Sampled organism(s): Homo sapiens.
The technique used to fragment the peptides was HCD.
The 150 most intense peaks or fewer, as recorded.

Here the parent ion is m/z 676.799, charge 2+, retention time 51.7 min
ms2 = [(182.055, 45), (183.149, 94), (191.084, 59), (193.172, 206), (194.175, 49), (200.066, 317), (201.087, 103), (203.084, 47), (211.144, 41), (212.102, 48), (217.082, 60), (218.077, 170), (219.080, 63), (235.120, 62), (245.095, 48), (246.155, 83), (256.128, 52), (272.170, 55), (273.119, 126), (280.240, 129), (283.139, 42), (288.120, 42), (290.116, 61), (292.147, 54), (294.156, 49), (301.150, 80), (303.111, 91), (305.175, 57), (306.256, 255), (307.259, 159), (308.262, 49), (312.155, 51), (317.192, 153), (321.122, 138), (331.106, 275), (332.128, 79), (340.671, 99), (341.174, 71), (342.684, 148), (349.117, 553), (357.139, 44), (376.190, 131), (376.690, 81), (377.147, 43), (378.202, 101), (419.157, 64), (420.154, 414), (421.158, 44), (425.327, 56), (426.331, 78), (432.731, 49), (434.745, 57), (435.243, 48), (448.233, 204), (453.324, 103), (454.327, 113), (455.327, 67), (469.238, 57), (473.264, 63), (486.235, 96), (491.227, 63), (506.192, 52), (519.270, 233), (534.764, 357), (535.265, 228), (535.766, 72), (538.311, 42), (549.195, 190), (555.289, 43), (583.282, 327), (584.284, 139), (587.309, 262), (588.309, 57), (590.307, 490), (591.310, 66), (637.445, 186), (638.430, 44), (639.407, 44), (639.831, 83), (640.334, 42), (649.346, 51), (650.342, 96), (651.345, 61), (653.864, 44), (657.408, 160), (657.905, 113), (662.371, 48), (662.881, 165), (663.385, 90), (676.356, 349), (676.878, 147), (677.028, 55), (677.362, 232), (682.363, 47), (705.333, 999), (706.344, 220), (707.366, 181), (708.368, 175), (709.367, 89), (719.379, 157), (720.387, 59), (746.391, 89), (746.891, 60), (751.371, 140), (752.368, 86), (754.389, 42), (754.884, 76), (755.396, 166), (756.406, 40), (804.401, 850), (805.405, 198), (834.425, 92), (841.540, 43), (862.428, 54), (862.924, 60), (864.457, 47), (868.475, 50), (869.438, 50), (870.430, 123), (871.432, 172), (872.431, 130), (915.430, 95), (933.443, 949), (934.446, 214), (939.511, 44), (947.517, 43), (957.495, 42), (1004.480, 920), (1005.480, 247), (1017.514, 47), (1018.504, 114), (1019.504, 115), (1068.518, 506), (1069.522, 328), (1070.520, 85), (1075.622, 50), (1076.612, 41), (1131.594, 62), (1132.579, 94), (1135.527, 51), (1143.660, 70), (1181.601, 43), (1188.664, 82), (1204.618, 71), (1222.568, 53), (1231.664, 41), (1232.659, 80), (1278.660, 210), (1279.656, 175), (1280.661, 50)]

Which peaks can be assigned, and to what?
246.155 y2 +AR; 317.192 y3 +A; 448.233 y4 +M; 519.270 y5 +A; 590.307 y6 +A; 705.333 y7 +D; 804.401 y8 +V; 933.443 y9 +E; 1004.480 y10 +A; 1135.527 y11 +M; 218.077 b2 +[Carbamyl]-SS; 349.117 b3 +M; 420.154 b4 +A; 549.195 b5 +E; 915.430 y9-H2O; 200.066 b2-H2O; 331.106 b3-H2O; 321.122 a3; 191.084 int SM-CO; 201.087 int AE; 203.084 int MA; 219.080 int SM; 290.116 int SMA; 332.128 int MAE; 419.157 int SMAE; 421.158 b4 isotope; 591.310 y6 isotope; 805.405 y8 isotope; 934.446 y9 isotope; 1005.480 y10 isotope

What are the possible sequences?
* [Carbamyl]-SSMAEVDAAMAAR [99%]

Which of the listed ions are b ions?
b2, b3, b4 and b5.

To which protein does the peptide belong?
Heterogeneous nuclear ribonucleoproteins A2/B1 (HNRNPA2B1, P22626), residues 70 to 82.

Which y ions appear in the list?
y2, y3, y4, y5, y6, y7, y8, y9, y10 and y11.